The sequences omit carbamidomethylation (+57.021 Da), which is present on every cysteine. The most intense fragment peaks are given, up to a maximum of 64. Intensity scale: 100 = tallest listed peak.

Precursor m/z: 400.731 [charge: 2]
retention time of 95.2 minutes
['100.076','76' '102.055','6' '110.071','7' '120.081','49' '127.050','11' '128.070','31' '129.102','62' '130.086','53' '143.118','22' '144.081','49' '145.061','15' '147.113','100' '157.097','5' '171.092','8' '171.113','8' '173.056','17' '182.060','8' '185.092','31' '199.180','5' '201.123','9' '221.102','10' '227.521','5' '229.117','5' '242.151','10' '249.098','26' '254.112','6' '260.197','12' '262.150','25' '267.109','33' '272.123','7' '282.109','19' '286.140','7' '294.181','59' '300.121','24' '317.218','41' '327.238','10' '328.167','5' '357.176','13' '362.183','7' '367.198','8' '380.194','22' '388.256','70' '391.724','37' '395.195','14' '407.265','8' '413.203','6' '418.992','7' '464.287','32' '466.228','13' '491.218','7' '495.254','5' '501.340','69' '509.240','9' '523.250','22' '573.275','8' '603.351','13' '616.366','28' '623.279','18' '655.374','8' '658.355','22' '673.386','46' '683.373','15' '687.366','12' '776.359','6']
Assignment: [Formyl]-VGDLAGIK
Estimated confidence: likely, 80%
Precursor neutral mass: 799.447 Da
Peak identities:
y(1)	147.113
y(2)	260.197
y(3)	317.218
y(4)	388.256
y(5)	501.340
y(6)	616.366
y(7)	673.386
b(1)	128.070
b(2)	185.092
b(3)	300.121
b(4)	413.203
y(1)-H2O	129.102
y(1)-NH3	130.086
y(7)-H2O	655.374
b(3)-H2O	282.109
b(4)-H2O	395.195
b(5)-H2O	466.228
b(6)-H2O	523.250
a(1)	100.076
a(2)	157.097
a(3)	272.123
p-H2O²⁺	391.724
int GI-CO	143.118
int GD-CO	145.061
int GI	171.113
int GD	173.056
int DL-CO	201.123
int DL	229.117
int LAG	242.151
int GDL	286.140
int GDLA	357.176

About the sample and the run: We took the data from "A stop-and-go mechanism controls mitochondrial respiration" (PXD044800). The sample was obtained from Saccharomyces cerevisiae. The sample: material: mitochondria. Proteolytic enzyme: trypsin. Instrument for these spectra: Orbitrap Exploris 480.